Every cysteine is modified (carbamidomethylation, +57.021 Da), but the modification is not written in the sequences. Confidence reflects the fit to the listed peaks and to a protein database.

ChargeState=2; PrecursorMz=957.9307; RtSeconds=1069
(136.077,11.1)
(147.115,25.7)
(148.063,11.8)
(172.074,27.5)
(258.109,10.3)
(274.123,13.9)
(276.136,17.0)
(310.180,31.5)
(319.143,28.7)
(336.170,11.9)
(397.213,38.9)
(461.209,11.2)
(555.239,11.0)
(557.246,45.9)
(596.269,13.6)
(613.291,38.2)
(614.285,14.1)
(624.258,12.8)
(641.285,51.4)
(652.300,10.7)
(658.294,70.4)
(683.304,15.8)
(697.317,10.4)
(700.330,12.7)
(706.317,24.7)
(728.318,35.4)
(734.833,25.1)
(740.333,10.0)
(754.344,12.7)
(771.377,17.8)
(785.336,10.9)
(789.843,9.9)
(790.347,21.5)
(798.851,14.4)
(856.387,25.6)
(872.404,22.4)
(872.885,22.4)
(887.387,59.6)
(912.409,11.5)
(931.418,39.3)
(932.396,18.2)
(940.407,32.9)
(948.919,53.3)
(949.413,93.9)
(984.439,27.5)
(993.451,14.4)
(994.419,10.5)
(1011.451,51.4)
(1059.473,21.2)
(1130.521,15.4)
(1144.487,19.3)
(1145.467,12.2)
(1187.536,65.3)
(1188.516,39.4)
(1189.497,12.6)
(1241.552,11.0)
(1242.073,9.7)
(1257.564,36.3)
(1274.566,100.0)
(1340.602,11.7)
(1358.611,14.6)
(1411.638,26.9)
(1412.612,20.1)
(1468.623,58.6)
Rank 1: GNFQGHSGAQCITCSYK 99%
Elemental formula: C79H119N25O27S2 | Theoretical neutral mass: 1913.8149 Da | Intensity explained: 73% | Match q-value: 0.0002 | Source protein: FACT complex subunit SSRP1 (SSRP1, Q08945) | Organism: Homo sapiens | Measured neutral mass: 1913.847 Da | Stretches of unproven order: G1-N2
Annotated peaks: 136.077 [imm Y], 147.115 [y1], 172.074 [b2], 274.123 [internal CI], 276.136 [internal FQ], 310.180 [y2], 319.143 [b3], 397.213 [y3], 557.246 [y4], 613.291 [a6], 624.258 [b6-NH3], 641.285 [b6], 658.294 [y5], 697.317 [y12-H2O^2+], 706.317 [y12^2+], 728.318 [b7], 734.833 [y13^2+], 754.344 [y6-NH3], 771.377 [y6], 785.336 [b8], 789.843 [y14-H2O^2+], 790.347 [y14-NH3^2+], 798.851 [y14^2+], 856.387 [b9], 872.404 [y15^2+], 931.418 [y7], 948.919 [precursor-H2O^2+], 949.413 [precursor-NH3^2+], 984.439 [b10], 1059.473 [y8], 1130.521 [y9], 1144.487 [b11], 1187.536 [y10], 1257.564 [b12], 1274.566 [y11], 1340.602 [b13-H2O], 1358.611 [b13], 1411.638 [y12], 1468.623 [y13]

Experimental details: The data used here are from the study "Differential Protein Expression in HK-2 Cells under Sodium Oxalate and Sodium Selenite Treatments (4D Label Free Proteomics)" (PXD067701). Sample species: Homo sapiens. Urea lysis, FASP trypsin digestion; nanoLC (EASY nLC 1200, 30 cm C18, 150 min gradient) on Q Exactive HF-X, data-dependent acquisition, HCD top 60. Peptides were generated by digestion with trypsin. Fragmented by HCD.